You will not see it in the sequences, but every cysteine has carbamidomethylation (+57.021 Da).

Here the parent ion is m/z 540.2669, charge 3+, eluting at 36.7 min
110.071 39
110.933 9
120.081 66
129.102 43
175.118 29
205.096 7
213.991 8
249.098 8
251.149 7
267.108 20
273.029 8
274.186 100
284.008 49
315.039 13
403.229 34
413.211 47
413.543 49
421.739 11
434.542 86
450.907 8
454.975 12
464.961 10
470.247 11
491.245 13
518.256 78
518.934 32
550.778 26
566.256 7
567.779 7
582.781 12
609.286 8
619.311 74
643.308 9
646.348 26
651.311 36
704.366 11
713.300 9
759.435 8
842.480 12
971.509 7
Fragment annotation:
mz,ion
175.118,y1 +R
274.186,y2 +V
403.229,y3 +E
518.256,y4 +D
646.348,y5 +K
759.435,y6 +L
582.781,y9++ +EEM(ox)
651.311,y10++ +H
434.542,y10+++
491.245,y12+++ +GI
205.096,b2 +FG
971.509,y8-CH4SO
550.778,y9-CH4SO++
619.311,y10-CH4SO++
518.934,prec-CH4SO+++
249.098,int HE-H2O
251.149,int IH
267.108,int HE
110.071,imm. H
120.081,imm. F
Likeliest peptide: FGIHEEM(ox)LKDEVR (prob. 99%)
Chemical formula: C70H111N19O23S | Calculated monoisotopic mass: 1617.7821 Da | Mass error: -2.0 ppm | Bonds covered: 10 of 12 | Residues whose order the peaks leave open: E5-M7

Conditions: Taxon: Homo sapiens. Spectra were acquired by HCD fragmentation.